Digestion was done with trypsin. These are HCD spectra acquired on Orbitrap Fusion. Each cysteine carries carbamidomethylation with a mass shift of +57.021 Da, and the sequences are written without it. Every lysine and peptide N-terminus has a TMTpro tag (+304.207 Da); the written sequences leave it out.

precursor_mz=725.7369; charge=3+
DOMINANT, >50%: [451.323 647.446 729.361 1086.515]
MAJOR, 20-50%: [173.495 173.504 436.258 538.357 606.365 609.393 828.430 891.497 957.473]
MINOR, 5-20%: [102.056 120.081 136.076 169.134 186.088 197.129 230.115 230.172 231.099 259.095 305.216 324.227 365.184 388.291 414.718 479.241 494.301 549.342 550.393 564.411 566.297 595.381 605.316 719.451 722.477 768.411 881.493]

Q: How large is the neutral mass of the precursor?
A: Neutral mass = 3 × (m/z − 1.00728) = 2174.189 Da.

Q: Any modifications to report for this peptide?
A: No.

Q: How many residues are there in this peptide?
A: The peptide is 13 residues long.

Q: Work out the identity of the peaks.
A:
y1 +K	451.323
y2 +V	550.393
y3 +P	647.446
y3 2+	324.227
b2 +CT	566.297
b3 +Y	729.361
b4 +V	828.430
b5 +E	957.473
b6 +E	1086.515
internal PV-CO	169.134
internal PV	197.129
internal EE-CO	231.099
internal EE	259.095
imm E	102.056
imm Y	136.076
whole tag	305.216

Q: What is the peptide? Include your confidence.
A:
#1 CTYVEEITDLPVK (prob. 99%)

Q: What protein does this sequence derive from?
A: 26S proteasome non-ATPase regulatory subunit 12 (Psmd12, Q9D8W5), residues 109 to 121.

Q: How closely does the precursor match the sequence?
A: Since the calculated m/z is 725.7336, the error works out to +4.5 ppm.

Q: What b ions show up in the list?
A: b2, b3, b4, b5 and b6.